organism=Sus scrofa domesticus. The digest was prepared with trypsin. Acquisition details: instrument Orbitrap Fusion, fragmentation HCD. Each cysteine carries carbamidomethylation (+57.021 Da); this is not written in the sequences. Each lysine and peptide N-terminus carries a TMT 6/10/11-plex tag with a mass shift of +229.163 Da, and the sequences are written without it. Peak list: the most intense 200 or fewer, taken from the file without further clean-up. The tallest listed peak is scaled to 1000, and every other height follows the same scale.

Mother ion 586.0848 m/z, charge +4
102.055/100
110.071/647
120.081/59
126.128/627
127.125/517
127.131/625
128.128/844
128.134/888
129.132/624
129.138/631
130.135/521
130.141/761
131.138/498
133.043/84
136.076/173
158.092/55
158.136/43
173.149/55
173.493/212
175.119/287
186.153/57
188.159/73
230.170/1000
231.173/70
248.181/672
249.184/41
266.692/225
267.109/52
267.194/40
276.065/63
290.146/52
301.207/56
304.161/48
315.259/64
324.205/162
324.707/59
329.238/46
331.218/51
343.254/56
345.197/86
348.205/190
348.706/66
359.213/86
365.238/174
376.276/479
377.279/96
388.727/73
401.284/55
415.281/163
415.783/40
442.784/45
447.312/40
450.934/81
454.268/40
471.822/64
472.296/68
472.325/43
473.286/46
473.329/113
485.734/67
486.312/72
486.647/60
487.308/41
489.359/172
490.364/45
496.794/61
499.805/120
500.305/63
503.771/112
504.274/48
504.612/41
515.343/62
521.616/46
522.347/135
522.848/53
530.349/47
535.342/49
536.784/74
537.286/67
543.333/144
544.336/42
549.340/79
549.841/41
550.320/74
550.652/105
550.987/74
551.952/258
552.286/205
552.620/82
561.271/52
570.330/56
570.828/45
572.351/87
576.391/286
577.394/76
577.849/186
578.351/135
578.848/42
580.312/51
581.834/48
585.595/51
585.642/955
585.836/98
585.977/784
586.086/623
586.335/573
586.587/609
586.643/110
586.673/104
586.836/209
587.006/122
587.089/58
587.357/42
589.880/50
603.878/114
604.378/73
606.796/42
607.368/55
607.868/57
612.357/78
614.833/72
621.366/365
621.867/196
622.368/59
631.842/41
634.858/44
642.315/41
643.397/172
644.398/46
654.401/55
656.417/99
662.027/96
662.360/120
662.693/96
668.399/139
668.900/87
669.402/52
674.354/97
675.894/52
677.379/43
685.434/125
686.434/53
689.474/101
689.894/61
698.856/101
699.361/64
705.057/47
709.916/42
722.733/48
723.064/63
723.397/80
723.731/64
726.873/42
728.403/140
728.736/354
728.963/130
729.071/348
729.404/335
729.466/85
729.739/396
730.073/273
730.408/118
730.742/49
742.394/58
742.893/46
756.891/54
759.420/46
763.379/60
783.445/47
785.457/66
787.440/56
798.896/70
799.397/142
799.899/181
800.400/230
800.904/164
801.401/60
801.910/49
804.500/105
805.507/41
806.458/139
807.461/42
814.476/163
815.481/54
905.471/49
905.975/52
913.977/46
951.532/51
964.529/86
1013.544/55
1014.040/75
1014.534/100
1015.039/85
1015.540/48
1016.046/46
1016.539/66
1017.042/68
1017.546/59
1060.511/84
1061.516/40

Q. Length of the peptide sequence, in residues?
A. Its length is 13 residues.

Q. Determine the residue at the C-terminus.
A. Lysine (K)

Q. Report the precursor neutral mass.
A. From (m/z − 1.00728) × 4 we get 2340.310 Da.

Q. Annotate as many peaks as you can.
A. y1 +K (376.276), y2(2+) +R (266.692), y3(2+) +D (324.205), y4(2+) +E (388.727), y6(2+) +TE (503.771), y10(2+) (756.891), b1 +I (343.254), b3(2+) +KE (415.281), b4(2+) +L (471.822), b5(2+) +T (522.347), b6(2+) +Y (603.878), b7(2+) +Q[+0.9840] (668.399), b9(2+) +TE (783.445), b11(2+) +ED (905.471), y4-NH3 (759.420), b8-H2O(2+) (709.916), a1 (315.259), precursor-NH3(4+) (581.834), precursor(4+) (586.086), imm(E) (102.055), imm(Y) (136.076), intact tag (230.170), reporter ion (126.128), reporter ion (127.125), reporter ion (127.131), reporter ion (128.128), reporter ion (128.134), reporter ion (129.132), reporter ion (129.138), reporter ion (130.135), reporter ion (130.141), reporter ion (131.138), intact tag isotope (231.173), y2(2+) isotope (267.194), y3(2+) isotope (324.707), y1 isotope (377.279), b3(2+) isotope (415.783), b4(2+) isotope (472.325), y6(2+) isotope (504.274), b5(2+) isotope (522.848), precursor(4+) isotope (586.335), precursor(4+) 2nd isotope (586.587), precursor(4+) 3rd isotope (586.836), b6(2+) isotope (604.378), b7(2+) isotope (668.900), b7(2+) 2nd isotope (669.402), b11(2+) isotope (905.975)

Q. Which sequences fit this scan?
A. IKELTYQ[+0.9840]TEEDRK
Estimated confidence: 0.98